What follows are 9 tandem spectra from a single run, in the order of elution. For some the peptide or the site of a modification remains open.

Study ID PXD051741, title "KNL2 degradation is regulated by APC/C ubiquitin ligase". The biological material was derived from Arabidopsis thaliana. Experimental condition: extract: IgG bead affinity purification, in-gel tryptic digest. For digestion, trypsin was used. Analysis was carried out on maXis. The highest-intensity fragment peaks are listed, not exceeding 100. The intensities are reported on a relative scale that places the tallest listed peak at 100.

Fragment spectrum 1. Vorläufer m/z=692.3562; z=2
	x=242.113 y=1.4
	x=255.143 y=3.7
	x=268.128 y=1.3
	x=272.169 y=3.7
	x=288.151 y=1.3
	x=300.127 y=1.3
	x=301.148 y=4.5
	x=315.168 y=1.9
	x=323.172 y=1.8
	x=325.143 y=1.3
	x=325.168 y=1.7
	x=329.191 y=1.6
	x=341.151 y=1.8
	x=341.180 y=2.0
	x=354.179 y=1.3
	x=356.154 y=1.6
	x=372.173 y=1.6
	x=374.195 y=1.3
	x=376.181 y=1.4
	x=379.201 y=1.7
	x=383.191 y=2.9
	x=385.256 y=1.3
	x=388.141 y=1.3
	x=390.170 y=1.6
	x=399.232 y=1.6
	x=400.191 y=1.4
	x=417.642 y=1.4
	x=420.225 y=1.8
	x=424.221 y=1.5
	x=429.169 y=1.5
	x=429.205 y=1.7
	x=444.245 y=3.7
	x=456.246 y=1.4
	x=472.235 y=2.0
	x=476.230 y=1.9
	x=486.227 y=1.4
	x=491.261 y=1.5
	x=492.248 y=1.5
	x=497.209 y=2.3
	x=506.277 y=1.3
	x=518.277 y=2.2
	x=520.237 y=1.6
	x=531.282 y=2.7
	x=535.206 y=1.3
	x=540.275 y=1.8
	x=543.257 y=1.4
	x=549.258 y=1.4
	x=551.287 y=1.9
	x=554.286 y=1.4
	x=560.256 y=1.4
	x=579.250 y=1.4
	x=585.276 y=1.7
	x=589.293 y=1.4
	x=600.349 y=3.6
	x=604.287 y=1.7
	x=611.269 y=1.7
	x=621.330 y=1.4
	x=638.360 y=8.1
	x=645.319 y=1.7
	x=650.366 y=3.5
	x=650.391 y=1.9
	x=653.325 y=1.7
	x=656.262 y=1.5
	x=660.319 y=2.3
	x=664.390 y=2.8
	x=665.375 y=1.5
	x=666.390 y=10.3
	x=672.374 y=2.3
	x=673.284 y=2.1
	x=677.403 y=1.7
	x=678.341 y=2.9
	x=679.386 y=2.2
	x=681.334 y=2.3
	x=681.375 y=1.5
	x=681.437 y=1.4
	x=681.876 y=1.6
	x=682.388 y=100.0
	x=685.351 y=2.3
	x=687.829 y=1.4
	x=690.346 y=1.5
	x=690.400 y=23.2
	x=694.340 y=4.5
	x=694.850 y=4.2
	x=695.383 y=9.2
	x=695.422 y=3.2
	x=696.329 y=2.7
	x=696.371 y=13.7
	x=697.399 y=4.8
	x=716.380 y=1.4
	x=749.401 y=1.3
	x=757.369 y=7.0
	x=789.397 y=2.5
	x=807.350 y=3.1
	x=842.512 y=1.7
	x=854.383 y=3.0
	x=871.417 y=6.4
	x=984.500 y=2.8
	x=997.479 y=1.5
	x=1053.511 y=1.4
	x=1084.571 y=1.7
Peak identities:
ion	m/z
y7	757.37
y8	871.42
b3	301.15
y4	444.25
y8-NH3	854.38
b4-NH3	383.19
y9	984.50
y5	531.28
y6	660.32
Best hit: SNVVINPESPEAK
Estimated confidence: 0.90
Error: -4.6 ppm | Intensity explained: 10%

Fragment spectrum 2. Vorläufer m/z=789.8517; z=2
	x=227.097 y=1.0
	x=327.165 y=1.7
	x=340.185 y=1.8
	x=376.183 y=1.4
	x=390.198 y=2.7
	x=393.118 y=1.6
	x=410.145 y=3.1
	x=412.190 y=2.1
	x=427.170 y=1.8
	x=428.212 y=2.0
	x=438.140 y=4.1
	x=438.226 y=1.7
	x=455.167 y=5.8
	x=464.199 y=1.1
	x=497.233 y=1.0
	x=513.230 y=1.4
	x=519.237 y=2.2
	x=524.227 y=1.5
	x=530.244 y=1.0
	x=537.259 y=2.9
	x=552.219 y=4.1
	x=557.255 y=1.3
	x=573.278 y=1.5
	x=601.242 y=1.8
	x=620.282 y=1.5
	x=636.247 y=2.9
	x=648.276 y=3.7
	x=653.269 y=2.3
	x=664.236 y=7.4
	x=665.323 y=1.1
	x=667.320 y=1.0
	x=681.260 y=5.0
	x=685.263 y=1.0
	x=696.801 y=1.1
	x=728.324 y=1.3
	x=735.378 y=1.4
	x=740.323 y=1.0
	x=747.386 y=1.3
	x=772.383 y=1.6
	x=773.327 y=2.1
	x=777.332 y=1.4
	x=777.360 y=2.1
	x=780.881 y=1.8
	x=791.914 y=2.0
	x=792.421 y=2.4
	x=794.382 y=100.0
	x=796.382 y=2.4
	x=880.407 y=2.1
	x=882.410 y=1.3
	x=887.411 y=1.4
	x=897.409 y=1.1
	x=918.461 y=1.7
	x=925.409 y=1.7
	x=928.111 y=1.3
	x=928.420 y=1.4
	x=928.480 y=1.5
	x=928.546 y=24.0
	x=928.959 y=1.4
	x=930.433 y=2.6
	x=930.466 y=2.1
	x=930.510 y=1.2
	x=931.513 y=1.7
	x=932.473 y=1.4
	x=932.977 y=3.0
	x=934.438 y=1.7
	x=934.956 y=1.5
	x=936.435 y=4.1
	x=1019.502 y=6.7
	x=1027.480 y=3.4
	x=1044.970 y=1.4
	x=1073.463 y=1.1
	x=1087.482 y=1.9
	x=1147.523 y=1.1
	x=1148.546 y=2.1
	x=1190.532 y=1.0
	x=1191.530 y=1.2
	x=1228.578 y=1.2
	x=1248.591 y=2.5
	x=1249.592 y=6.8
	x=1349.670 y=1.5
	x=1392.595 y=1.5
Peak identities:
ion	m/z
b5	552.22
y8	1027.48
y7	880.41
y11	1392.60
y9 13C	1191.53
y5	665.32
y11^2	696.80
y12^2	740.32
y9	1190.53
Best hit: VSSDYFSQEEM(+15.99)LK
Estimated confidence: 0.90
Error: -2.0 ppm | Intensity explained: 6%

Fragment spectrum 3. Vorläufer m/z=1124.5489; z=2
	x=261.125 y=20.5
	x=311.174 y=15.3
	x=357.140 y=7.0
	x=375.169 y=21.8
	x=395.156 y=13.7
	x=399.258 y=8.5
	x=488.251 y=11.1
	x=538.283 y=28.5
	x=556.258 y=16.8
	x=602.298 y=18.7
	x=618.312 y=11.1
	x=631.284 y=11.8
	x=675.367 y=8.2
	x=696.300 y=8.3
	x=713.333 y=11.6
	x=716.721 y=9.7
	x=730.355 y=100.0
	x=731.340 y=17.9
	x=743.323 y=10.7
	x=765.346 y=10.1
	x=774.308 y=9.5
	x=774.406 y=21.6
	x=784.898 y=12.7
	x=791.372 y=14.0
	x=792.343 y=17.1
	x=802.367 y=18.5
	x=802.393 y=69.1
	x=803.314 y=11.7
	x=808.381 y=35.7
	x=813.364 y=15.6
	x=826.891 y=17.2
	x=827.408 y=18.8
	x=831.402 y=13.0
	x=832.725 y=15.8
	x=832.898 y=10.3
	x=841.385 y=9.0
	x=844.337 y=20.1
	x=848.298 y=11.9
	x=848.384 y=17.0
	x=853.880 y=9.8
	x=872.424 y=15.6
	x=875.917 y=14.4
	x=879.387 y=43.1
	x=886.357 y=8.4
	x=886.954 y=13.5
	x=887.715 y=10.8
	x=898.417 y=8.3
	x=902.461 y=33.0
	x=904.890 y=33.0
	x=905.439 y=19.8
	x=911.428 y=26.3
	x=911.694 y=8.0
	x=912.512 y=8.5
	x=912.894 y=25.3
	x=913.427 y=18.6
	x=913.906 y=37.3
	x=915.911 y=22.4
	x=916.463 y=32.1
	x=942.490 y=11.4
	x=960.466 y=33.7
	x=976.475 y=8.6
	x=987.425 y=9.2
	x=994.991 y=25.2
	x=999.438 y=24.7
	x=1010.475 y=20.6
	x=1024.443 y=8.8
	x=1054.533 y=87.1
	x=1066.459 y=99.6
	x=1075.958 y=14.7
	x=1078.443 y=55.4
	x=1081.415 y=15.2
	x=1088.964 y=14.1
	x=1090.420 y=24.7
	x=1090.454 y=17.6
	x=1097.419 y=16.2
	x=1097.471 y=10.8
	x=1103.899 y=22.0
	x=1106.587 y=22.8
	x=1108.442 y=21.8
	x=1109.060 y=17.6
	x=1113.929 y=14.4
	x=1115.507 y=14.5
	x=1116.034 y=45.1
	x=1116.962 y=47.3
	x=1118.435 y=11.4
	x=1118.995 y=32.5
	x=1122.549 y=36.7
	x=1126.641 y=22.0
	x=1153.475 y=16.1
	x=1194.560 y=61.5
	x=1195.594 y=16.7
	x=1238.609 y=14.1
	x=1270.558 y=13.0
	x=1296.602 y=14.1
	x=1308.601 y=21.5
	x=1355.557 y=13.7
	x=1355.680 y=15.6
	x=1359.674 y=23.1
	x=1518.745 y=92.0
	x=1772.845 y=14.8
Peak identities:
ion	m/z
b6	730.36
y14	1518.75
b9	1054.53
y11	1194.56
precursor-NH3^2	1116.03
y4	538.28
b3	375.17
y12	1308.60
y9	1010.48
b2	261.13
b7	827.41
b5	602.30
y16-NH3^2	872.42
b11	1238.61
b6-NH3	713.33
b4	488.25
Best hit: M(+15.99)LNLNQPLNPSGTANEEVYK
Estimated confidence: 0.99
Error: -0.4 ppm | Intensity explained: 26%

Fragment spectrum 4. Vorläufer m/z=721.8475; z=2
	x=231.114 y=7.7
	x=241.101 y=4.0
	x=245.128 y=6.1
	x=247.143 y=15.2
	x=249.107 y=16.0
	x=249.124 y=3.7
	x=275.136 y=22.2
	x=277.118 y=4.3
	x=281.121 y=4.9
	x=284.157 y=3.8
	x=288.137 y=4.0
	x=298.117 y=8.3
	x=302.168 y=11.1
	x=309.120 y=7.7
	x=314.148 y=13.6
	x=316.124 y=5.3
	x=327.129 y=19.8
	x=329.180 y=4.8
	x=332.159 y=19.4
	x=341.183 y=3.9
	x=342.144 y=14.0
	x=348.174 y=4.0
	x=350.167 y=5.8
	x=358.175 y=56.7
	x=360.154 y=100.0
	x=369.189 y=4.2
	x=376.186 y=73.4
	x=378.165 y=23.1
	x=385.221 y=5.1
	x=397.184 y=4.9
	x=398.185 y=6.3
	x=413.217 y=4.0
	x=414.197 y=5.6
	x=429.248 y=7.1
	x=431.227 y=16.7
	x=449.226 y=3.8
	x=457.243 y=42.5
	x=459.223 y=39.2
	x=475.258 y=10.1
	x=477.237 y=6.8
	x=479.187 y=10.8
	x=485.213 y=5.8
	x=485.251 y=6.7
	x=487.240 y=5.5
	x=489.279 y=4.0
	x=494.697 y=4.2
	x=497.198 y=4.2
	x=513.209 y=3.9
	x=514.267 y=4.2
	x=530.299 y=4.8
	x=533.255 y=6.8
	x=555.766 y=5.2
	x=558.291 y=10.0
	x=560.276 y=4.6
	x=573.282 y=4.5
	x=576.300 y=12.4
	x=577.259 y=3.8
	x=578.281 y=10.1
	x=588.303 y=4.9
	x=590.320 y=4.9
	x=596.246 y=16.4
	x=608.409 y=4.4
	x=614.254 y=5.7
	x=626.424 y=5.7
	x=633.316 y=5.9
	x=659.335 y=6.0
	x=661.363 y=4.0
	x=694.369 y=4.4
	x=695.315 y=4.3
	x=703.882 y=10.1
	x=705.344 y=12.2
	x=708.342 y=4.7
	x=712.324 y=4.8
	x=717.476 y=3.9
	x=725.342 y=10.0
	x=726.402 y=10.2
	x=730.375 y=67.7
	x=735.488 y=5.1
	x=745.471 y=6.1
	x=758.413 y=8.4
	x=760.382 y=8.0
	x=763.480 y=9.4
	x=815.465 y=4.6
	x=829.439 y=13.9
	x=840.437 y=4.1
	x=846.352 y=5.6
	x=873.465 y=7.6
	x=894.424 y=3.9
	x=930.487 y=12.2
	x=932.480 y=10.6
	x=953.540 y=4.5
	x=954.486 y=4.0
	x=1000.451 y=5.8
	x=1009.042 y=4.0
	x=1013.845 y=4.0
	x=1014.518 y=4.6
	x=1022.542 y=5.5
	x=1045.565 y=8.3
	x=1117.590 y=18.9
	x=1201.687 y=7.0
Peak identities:
ion	m/z
y6	730.38
b3	327.13
b5-H2O	596.25
y7	829.44
y8	930.49
b3-H2O	309.12
y5	633.32
a4	485.21
b5	614.25
b6-H2O	695.32
b4	513.21
Best hit: (-17.03)-QSQWTVPDTELR
Estimated confidence: 0.90
Error: -2.3 ppm | Intensity explained: 15%

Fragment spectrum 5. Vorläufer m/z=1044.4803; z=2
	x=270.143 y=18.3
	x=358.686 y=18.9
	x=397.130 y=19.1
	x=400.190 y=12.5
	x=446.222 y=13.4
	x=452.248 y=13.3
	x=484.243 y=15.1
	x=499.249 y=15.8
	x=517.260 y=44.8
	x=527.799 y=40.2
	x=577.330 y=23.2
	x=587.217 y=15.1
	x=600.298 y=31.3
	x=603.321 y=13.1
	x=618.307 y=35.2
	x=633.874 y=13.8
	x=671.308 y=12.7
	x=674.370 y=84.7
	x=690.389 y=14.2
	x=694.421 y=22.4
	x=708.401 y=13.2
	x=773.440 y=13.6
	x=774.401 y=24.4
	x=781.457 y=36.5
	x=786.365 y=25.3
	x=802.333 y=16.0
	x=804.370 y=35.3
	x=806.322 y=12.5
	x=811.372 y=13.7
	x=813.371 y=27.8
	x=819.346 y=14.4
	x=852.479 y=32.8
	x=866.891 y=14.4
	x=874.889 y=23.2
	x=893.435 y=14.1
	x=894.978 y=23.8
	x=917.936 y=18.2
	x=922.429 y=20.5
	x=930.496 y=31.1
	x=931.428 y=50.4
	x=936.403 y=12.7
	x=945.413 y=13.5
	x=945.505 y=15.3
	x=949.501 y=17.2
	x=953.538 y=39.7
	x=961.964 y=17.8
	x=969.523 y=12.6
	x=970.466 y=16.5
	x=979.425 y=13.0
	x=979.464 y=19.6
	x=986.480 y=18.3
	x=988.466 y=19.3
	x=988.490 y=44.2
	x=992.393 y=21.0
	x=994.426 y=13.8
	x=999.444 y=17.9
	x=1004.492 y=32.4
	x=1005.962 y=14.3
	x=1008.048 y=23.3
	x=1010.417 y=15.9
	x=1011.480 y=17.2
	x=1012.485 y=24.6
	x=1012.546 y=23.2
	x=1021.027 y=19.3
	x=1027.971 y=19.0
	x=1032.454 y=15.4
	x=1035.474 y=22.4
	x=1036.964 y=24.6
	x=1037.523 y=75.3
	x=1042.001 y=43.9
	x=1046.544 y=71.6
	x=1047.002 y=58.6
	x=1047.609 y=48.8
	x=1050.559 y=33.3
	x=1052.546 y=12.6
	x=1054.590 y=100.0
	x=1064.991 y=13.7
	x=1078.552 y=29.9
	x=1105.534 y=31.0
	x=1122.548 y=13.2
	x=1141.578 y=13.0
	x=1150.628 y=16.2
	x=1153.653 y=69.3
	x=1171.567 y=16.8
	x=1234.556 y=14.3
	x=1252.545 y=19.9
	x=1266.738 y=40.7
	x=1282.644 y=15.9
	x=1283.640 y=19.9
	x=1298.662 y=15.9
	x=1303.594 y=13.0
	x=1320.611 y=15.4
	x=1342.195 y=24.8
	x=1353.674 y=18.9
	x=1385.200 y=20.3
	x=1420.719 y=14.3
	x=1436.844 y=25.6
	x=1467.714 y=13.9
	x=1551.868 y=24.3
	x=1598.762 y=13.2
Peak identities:
ion	m/z
y10-NH3	1004.49
y11	1078.55
precursor-CH4SO^2	1012.49
precursor-H2O^2	1035.47
b9-H2O	992.39
y13 13C	1283.64
y14	1353.67
b9	1010.42
y13	1282.64
y15	1467.71
y16	1598.76
b7	806.32
Best hit: NIM(+15.99)DMNAGFGGFAAALESQK
Estimated confidence: 0.65
Lower-ranked matches: NIMDM(+15.99)NAGFGGFAAALESQK (confidence 0.20)
Protein match: Probable methyltransferase PMT2 (At1g26850, B9DFI7)

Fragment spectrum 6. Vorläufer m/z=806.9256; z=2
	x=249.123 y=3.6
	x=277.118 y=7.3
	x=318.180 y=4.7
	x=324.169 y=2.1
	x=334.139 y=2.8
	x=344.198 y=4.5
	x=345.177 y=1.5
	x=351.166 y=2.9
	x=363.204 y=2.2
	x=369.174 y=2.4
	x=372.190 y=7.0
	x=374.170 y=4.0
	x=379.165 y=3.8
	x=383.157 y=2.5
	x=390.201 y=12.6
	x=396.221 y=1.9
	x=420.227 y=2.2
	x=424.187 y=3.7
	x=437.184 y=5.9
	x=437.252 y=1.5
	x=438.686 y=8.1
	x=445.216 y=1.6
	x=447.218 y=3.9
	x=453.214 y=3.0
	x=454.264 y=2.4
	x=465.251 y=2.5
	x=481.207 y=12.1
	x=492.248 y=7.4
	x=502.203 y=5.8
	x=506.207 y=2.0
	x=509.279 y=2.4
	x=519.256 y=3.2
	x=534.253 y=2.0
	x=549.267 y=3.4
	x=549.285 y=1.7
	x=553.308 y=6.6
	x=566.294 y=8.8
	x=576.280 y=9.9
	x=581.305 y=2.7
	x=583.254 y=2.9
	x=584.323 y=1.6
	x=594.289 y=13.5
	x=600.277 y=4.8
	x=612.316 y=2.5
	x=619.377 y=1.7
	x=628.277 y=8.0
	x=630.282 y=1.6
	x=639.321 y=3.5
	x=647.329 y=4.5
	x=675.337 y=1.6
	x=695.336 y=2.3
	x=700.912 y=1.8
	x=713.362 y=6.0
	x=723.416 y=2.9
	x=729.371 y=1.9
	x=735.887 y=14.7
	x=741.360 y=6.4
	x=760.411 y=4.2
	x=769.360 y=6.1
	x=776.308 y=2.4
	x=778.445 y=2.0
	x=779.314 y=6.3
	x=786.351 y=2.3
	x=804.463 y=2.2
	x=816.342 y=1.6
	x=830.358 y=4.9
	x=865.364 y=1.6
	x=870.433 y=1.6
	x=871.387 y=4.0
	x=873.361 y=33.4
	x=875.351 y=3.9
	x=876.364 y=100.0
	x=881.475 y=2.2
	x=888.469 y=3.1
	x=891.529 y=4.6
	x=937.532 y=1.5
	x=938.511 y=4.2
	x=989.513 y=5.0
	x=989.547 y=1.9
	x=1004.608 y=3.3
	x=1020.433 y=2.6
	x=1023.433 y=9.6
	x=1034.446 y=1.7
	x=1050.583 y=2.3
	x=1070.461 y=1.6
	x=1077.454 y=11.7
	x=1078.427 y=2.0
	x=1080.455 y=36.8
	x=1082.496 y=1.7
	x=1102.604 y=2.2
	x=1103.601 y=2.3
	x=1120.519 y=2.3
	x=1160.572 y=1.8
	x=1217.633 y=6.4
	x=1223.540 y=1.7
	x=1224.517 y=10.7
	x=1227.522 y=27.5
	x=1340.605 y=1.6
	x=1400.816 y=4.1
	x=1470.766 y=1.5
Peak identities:
ion	m/z
b5	566.29
b6	713.36
b8	938.51
b3	324.17
y7	675.34
b4	437.25
Best hit: HVSLEFKPAAAGTER
Estimated confidence: 0.90
Error: -0.2 ppm | Intensity explained: 4%

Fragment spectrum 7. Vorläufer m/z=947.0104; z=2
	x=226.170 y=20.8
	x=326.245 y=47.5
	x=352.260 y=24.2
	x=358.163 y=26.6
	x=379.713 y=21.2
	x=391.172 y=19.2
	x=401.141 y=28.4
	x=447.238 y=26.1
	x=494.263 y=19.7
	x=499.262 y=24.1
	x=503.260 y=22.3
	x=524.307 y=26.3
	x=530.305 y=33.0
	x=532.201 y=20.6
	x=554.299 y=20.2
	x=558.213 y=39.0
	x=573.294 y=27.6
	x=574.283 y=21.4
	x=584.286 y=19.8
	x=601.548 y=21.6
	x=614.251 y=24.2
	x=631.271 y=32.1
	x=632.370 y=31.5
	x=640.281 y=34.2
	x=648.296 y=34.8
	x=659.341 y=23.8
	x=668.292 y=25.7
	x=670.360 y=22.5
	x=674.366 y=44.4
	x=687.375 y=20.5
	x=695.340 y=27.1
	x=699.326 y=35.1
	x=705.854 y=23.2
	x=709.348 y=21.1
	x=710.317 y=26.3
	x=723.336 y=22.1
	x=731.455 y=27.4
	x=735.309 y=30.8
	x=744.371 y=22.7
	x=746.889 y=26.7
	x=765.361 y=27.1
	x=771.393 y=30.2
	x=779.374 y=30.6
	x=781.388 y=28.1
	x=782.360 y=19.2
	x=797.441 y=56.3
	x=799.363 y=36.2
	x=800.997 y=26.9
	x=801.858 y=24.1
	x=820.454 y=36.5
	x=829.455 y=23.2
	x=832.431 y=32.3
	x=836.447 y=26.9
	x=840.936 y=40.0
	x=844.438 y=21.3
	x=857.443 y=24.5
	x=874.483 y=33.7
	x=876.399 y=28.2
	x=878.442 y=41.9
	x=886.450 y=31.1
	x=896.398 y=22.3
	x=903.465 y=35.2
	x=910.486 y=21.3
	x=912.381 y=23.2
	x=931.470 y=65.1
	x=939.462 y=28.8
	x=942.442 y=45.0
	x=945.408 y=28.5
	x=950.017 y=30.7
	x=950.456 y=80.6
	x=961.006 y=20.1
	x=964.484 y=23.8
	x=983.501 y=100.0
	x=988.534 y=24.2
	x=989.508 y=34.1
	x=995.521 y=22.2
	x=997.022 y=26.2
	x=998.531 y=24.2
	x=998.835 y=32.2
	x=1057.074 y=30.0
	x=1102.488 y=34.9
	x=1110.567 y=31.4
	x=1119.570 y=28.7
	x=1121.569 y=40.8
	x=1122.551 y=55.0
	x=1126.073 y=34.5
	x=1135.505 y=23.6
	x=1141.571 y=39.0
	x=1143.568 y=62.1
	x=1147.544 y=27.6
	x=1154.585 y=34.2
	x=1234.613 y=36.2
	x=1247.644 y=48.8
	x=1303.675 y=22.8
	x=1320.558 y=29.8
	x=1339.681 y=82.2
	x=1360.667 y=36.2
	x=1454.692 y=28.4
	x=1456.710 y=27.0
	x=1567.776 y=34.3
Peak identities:
ion	m/z
y9	983.50
y13	1339.68
b8	797.44
b3	326.25
y16^2	840.94
y15	1567.78
y16-NH3^2	832.43
y14	1454.69
Best hit: VLLLDGADISDTGLSYLK
Estimated confidence: 0.90
Error: -4.2 ppm | Intensity explained: 13%

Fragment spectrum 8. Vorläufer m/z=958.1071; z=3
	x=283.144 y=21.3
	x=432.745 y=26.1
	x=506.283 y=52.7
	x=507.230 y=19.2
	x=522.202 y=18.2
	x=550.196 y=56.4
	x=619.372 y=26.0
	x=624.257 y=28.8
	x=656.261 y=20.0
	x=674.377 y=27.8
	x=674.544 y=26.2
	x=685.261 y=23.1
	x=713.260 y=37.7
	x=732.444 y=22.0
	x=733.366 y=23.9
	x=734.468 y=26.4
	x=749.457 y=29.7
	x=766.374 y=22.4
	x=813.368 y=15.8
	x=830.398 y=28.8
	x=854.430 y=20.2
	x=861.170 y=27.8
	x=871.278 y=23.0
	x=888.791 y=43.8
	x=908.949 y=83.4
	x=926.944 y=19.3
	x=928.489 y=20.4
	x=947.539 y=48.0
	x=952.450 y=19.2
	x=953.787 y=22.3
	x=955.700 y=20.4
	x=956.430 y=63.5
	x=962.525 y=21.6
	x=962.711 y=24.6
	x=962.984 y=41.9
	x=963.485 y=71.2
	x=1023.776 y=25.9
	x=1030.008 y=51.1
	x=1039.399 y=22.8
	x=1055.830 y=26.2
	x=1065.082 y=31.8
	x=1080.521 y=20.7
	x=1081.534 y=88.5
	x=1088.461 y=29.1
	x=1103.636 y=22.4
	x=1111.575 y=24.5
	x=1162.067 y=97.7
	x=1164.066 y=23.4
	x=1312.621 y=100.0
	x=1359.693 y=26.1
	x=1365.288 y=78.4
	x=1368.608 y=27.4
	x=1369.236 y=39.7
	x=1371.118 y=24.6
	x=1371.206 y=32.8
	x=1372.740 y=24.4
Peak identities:
ion	m/z
y22^2	1312.62
y20^2	1162.07
y16^2	908.95
b4	550.20
y4	506.28
y18^2	1030.01
y9	947.54
b5	713.26
y5	619.37
a5	685.26
y6	732.44
y19^2	1080.52
a4	522.20
Best hit: TM(+15.99)DWYTQNPEWWGDVSGALLPHPR
Estimated confidence: 0.90
Error: -2.8 ppm | Intensity explained: 33%

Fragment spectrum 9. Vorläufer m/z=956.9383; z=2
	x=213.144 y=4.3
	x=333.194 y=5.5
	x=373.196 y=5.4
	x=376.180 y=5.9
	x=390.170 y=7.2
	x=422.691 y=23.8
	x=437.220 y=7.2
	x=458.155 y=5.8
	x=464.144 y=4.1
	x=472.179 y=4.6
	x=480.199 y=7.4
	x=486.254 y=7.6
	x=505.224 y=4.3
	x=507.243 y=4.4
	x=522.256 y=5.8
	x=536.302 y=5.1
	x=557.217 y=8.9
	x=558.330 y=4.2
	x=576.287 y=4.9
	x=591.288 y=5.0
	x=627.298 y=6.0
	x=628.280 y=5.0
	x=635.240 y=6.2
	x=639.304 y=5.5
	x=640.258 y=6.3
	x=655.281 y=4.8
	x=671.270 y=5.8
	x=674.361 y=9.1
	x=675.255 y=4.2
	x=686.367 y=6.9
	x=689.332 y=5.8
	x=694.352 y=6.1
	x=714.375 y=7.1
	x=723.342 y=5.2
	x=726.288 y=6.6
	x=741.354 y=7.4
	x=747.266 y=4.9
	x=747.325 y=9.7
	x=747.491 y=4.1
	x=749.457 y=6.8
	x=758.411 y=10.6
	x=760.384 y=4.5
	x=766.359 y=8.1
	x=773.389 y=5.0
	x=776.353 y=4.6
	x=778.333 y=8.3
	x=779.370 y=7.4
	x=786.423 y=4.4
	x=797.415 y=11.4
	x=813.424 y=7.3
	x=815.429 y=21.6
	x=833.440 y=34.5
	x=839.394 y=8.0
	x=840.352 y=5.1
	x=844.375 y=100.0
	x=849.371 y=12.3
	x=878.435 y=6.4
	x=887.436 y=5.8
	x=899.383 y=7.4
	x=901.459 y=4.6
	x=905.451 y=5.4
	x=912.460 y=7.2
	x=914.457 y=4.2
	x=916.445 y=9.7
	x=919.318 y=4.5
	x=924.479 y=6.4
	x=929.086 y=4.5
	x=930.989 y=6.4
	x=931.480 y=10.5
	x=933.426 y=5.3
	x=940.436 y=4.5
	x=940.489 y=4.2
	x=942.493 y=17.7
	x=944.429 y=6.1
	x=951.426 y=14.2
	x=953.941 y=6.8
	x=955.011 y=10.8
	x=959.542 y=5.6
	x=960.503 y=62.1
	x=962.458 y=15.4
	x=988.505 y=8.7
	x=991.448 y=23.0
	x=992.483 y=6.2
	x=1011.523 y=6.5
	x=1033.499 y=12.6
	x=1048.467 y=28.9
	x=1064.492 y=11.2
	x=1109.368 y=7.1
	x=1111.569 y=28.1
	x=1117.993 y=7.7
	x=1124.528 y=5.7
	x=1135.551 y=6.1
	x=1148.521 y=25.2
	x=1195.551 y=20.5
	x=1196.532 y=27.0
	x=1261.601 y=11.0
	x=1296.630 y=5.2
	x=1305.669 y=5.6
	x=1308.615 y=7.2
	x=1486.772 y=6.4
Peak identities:
ion	m/z
y10	1148.52
y8	962.46
b8	951.43
y9	1033.50
y7	849.37
b9	1064.49
y11	1261.60
y6	778.33
b5-NH3	635.24
b10	1135.55
y3	376.18
b8-H2O	933.43
y4	505.22
Best hit: DFFNQIDALAC(+57.02)LEDNK
Estimated confidence: 0.90
Error: -2.7 ppm | Intensity explained: 14%